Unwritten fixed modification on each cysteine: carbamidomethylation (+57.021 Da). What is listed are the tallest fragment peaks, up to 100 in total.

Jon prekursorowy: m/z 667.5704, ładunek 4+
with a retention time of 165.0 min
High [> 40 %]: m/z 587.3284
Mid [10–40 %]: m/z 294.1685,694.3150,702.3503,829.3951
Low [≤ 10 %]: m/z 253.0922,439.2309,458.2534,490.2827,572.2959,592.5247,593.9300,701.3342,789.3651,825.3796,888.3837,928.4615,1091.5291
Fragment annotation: 490.2827 y4, 587.3284 y5, 294.1685 y5 2+, 702.3503 y6, 789.3651 y20 3+, 439.2309 b4, 825.3796 b8, 694.3150 b18 3+, 253.0922 int. DH
Best candidate: TSLHADEAFLDHYQLSHDPFAPR [90%]
Modifications: none
Formula: C120H171N33O37
Neutral mass: 2666.252 Da
Order not fixed by the main ion series: T1-L3, A5-A8, F9-H17, F20-R23

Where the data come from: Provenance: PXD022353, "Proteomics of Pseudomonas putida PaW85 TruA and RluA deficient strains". The analysed material came from Pseudomonas putida KT2440. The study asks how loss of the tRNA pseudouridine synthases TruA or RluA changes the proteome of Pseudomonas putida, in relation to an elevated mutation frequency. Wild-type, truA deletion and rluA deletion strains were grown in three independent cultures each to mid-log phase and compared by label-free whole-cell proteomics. Sample details: strain: PaW85 (KT2440 isogenic); material: whole cells; genotype: rluA deletion; medium: M9 glucose + casamino acids; time: mid-log phase. Protease for the digest: trypsin. Which instrument? LTQ Orbitrap XL.